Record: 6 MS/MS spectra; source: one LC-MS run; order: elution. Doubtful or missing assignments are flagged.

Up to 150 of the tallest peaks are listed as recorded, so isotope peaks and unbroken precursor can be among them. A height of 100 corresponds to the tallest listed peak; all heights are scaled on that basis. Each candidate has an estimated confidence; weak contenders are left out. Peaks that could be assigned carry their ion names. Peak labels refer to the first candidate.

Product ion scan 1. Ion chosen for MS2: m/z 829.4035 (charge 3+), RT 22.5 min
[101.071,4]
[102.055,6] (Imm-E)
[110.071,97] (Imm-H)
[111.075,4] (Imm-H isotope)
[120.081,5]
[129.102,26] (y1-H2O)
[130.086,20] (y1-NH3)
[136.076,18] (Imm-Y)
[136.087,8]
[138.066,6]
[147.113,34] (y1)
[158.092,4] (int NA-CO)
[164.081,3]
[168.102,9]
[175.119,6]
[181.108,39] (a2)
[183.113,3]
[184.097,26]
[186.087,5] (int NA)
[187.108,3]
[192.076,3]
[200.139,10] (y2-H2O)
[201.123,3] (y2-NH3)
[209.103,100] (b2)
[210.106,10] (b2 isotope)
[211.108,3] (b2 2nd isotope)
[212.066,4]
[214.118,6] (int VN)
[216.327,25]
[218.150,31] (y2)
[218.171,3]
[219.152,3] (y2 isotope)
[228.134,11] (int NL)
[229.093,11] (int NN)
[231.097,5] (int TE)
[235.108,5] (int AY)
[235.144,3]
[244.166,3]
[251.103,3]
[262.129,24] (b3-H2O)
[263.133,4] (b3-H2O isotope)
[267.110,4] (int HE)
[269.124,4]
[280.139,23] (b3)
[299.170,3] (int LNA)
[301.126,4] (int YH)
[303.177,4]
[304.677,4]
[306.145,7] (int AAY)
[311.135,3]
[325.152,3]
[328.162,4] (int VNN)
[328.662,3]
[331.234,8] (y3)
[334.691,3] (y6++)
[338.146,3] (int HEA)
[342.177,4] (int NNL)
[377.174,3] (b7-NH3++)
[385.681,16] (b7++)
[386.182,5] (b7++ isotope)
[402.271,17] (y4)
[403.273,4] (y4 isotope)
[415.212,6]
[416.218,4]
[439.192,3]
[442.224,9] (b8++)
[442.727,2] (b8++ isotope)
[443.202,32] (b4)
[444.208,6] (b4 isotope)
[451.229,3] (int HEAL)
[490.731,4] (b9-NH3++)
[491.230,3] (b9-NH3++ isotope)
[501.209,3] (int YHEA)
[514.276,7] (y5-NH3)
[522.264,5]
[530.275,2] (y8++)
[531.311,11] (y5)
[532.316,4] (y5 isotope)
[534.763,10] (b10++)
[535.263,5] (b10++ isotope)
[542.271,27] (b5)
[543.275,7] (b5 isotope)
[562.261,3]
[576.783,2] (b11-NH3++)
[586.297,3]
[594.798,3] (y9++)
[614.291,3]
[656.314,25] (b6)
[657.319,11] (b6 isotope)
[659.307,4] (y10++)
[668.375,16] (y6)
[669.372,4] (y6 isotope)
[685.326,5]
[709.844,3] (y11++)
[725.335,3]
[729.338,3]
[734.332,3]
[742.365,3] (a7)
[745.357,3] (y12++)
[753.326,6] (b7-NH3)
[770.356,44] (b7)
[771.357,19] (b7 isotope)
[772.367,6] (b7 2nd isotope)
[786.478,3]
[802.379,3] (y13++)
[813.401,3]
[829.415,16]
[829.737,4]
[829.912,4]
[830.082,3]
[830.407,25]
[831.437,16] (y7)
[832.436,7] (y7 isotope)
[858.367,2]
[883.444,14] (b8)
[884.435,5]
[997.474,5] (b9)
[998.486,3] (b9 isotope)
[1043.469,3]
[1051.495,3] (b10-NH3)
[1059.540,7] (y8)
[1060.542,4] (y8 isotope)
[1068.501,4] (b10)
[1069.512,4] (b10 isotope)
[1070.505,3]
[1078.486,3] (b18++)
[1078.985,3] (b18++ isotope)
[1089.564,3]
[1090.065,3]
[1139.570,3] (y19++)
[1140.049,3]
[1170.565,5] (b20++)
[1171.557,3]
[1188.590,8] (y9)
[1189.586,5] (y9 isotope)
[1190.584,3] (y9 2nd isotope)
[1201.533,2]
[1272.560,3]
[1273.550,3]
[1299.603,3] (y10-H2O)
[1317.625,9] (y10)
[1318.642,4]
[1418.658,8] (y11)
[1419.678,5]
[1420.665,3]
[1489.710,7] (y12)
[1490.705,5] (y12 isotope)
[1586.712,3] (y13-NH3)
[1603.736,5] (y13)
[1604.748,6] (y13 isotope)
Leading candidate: HAAYVNNLNATEEK[Succinyl]YHEALAK
Assignment confidence: 90%
Formula: C109H164N30O37
Matched intensity: 78%
Protein: Superoxide dismutase [Mn], mitochondrial (Sod2, P09671)
Residues: 55-75
Residues whose order the peaks leave open: H1-A2

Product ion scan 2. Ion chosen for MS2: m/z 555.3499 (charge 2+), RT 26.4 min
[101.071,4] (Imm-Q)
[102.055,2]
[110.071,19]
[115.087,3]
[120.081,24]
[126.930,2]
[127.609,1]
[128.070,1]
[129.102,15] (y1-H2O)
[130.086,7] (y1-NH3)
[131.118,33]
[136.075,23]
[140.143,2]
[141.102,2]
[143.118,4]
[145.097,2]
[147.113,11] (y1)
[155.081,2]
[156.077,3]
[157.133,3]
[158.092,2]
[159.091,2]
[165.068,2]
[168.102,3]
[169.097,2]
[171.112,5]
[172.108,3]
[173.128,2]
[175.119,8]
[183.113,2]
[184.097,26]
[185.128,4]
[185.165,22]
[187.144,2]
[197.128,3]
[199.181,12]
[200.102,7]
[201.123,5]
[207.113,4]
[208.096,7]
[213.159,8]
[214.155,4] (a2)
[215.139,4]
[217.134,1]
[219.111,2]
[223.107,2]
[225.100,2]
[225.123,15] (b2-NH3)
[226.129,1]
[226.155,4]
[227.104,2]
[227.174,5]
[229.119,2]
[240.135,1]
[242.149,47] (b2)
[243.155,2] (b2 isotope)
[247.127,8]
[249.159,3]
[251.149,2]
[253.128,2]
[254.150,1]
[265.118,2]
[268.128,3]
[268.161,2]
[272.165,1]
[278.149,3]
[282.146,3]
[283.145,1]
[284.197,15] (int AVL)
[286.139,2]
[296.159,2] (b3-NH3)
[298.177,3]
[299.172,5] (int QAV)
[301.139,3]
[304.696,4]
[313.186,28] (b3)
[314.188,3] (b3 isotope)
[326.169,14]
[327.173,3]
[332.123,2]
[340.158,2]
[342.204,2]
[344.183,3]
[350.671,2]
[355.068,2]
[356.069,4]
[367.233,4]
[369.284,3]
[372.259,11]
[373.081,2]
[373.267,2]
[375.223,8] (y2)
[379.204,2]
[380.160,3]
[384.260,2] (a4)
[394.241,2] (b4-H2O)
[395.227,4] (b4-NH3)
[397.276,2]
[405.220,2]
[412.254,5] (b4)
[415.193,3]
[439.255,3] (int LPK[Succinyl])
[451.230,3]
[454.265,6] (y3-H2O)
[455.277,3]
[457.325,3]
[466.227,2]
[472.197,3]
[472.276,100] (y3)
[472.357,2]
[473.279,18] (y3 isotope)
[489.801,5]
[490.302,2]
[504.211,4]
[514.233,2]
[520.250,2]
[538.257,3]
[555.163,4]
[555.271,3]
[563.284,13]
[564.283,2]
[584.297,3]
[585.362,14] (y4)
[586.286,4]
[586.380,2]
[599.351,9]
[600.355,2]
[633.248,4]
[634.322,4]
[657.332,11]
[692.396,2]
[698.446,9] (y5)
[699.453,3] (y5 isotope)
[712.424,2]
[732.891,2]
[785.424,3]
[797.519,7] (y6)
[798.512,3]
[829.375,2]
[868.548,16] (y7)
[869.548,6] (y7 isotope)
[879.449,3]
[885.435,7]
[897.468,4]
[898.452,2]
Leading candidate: IQAVLLPK[Succinyl]K
Assignment confidence: 90%
Formula: C52H92N12O14
Matched intensity: 41%
Residues whose order the peaks leave open: I1-Q2

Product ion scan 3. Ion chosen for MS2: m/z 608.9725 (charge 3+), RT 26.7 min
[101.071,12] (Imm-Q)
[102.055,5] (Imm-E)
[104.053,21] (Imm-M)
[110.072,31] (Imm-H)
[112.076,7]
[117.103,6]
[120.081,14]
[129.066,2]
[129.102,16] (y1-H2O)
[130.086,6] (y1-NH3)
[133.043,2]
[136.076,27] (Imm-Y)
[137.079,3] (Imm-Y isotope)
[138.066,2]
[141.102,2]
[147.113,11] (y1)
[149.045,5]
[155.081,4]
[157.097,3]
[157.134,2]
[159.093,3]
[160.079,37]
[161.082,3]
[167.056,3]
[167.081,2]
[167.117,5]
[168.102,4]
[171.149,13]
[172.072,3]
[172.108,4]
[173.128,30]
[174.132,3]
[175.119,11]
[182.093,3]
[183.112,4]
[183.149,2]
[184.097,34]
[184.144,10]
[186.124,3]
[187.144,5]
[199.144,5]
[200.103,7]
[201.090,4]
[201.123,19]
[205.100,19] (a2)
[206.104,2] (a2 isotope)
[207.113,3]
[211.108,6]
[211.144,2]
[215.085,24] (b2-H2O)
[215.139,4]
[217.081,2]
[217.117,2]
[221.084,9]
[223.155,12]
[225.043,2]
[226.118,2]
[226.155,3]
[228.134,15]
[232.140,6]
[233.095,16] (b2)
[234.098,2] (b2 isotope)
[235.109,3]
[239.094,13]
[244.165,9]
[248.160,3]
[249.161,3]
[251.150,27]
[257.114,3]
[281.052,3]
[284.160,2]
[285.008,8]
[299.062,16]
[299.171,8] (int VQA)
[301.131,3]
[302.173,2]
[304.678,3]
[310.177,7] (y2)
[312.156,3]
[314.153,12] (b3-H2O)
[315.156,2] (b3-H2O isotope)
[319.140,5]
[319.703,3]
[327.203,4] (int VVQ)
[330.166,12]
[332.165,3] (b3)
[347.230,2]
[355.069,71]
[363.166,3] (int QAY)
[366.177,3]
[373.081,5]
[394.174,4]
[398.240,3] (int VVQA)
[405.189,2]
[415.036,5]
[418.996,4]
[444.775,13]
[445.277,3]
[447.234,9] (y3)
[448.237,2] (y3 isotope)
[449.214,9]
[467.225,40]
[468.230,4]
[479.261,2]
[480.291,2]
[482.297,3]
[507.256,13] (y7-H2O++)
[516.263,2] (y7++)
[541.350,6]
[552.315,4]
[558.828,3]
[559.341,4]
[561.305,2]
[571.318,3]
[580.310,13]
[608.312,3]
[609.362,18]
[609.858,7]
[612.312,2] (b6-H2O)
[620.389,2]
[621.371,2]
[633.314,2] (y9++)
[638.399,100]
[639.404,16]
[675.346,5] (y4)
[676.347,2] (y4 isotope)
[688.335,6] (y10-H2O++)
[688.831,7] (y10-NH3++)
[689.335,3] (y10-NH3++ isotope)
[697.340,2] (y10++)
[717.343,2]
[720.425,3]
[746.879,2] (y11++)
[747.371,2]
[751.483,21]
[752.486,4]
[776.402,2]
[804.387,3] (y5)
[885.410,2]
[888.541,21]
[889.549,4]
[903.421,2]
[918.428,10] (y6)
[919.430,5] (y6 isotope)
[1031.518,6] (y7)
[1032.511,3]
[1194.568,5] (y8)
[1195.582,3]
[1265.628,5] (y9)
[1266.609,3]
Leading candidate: MTVVQAYINEK[Succinyl]HYK as its M+1 isotope
Assignment confidence: 90%
Formula: C82H126N20O25S
Matched intensity: 27%
Protein: Plasma membrane calcium-transporting ATPase 1 (Atp2b1, G5E829)
Residues: 485-498
Residues whose order the peaks leave open: M1-T2

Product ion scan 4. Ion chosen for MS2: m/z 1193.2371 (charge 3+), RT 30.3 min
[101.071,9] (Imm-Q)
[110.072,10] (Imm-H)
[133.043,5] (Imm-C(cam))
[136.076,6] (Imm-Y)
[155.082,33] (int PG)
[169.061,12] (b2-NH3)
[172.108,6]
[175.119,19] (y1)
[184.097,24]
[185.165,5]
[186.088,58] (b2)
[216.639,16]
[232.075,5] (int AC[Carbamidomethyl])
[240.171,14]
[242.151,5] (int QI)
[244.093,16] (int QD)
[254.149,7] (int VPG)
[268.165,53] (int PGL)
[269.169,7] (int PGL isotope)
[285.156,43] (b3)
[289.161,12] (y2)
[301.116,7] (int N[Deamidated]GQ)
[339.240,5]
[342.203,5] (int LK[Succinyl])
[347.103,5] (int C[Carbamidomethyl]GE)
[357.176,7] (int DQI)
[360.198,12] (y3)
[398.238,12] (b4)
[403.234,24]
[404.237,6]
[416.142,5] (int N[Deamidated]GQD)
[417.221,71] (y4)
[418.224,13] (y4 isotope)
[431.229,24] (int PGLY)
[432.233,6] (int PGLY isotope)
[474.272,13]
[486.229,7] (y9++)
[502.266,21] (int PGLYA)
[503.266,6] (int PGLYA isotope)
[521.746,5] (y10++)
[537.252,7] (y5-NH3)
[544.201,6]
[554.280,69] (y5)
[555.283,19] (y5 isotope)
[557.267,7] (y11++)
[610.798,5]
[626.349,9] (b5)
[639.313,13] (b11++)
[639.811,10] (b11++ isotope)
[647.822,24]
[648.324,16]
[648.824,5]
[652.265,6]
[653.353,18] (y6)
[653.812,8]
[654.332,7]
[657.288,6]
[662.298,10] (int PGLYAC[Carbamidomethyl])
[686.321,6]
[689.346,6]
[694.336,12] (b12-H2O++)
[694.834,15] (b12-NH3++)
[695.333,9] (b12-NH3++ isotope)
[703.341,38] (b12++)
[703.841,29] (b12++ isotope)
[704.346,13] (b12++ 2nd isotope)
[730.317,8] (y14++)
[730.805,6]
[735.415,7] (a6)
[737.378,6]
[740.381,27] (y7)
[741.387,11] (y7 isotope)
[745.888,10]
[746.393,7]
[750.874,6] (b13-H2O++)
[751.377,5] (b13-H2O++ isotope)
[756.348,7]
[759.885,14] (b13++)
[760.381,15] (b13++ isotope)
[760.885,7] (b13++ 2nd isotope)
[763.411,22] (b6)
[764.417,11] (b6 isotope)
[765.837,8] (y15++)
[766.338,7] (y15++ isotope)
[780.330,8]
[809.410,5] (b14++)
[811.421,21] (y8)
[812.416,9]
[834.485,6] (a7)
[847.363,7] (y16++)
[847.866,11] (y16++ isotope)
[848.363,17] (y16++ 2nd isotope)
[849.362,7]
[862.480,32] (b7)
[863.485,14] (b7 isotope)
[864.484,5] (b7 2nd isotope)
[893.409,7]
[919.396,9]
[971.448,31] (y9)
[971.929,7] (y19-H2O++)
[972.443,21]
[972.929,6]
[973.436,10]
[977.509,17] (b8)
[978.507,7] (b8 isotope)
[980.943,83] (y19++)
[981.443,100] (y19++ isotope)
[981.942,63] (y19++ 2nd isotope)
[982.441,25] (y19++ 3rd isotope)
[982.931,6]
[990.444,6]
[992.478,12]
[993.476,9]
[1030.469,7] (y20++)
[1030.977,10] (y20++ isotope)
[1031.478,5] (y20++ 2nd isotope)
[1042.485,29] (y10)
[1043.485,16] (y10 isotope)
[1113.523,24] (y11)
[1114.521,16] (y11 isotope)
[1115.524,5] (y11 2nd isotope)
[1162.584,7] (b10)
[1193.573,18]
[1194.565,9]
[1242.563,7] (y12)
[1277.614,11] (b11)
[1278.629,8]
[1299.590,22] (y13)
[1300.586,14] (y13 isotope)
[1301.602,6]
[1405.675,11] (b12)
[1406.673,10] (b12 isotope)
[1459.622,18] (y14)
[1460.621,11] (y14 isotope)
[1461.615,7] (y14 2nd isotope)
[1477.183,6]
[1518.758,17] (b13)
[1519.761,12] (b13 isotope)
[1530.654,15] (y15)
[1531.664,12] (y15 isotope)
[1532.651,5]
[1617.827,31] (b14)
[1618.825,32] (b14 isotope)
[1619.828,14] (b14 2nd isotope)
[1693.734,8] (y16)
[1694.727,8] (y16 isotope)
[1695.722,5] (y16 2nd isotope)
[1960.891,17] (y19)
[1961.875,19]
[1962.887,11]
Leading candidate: GQVLK[Succinyl]HVN[Deamidated]GQDQIVPGLYAC[Carbamidomethyl]GEAAC[Carbamidomethyl]ASVHGANR
Assignment confidence: 90%
Formula: C150H237N47O51S2
Matched intensity: 80%
Protein: Succinate dehydrogenase [ubiquinone] flavoprotein subunit, mitochondrial (Sdha, Q8K2B3)
Residues: 419-451
Residues whose order the peaks leave open: G1-Q2, G9-Q10, P15-L17

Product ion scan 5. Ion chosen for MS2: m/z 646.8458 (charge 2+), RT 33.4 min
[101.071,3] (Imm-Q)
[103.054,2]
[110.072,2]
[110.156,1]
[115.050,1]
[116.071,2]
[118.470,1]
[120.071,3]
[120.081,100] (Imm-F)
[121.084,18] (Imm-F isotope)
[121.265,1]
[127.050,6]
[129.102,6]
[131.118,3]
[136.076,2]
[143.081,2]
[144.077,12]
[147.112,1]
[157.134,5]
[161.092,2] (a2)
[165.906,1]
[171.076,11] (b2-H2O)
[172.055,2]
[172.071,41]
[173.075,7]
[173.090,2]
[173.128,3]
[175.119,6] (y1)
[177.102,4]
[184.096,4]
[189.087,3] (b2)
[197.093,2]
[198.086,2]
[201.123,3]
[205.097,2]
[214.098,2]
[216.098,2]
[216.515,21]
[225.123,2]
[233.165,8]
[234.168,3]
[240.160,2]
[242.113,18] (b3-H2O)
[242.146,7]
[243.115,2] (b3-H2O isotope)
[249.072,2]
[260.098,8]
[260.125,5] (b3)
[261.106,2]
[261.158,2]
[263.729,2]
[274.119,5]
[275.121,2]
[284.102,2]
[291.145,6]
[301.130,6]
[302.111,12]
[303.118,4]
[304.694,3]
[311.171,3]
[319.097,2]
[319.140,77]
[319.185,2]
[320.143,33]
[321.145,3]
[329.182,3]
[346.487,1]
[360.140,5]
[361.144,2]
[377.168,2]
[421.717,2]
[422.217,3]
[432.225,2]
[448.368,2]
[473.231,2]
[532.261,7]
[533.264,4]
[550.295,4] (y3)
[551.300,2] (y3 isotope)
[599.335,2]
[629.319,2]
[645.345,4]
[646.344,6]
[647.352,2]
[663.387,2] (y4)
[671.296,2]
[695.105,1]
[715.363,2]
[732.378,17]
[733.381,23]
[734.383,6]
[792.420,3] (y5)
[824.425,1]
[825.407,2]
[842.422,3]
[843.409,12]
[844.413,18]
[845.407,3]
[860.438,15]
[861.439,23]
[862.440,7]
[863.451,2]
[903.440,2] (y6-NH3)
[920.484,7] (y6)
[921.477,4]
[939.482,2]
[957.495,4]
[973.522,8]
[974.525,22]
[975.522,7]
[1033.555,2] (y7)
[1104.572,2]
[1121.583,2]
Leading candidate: STAIQELFK[Succinyl]R
Assignment confidence: 75%

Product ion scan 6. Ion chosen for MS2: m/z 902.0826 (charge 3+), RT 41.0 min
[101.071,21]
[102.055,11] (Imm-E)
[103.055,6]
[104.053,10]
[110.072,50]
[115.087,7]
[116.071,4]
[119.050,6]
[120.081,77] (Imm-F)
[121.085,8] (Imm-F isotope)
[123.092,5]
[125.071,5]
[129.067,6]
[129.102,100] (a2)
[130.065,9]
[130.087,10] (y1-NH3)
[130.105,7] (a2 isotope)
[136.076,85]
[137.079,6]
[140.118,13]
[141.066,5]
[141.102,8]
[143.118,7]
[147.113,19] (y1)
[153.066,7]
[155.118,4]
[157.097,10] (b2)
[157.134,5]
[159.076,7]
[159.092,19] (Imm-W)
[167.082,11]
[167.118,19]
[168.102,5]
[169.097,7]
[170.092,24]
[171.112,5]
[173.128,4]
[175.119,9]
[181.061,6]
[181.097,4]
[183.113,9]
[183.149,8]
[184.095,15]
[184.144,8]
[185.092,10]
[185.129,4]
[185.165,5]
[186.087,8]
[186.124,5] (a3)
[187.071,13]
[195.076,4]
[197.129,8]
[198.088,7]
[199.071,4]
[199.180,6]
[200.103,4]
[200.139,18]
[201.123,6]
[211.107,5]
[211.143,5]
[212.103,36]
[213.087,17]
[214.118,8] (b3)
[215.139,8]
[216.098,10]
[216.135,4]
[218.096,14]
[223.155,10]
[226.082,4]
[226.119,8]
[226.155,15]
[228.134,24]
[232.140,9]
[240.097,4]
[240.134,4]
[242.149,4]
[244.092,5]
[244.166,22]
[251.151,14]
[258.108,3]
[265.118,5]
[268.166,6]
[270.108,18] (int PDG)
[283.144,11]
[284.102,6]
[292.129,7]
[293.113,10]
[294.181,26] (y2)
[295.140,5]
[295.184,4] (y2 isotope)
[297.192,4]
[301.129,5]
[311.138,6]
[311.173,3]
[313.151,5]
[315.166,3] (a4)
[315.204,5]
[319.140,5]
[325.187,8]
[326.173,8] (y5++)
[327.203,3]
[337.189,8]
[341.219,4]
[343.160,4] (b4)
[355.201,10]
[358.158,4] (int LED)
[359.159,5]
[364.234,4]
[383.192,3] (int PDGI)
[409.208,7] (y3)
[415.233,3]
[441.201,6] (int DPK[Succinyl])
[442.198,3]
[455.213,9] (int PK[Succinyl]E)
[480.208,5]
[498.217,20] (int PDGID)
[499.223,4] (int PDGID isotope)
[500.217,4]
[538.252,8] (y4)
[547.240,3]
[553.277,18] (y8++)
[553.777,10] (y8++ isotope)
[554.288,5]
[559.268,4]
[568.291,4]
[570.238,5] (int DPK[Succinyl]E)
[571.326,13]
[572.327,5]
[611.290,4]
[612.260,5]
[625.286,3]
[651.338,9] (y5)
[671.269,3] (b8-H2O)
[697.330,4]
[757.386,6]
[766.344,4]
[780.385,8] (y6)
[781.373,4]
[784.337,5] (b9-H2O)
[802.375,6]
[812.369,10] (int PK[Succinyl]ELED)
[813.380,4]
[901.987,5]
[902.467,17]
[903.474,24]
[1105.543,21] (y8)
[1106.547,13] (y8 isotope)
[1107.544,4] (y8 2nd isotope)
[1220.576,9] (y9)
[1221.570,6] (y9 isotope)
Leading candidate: GVGESDGSIWNPDGIDPK[Succinyl]ELEDFK
Assignment confidence: 40%

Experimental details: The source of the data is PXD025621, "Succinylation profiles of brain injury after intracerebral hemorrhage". Sample: Mus musculus. The study asks how lysine succinylation of brain proteins changes after intracerebral hemorrhage in mice. Hemorrhage was induced by collagenase injection into the left striatum, with saline-injected sham controls. Brain tissue was taken 3 days later for label-free quantitative succinylproteomics, with three biological replicates per group. Conditions of this sample: strain: C57BL/6; material: brain tissue; treatment: sham (saline injection); time: 3 days after surgery; extract: succinyllysine-enriched peptides. Enzyme: trypsin. Tandem mass spectra were obtained on Q Exactive HF by means of HCD fragmentation.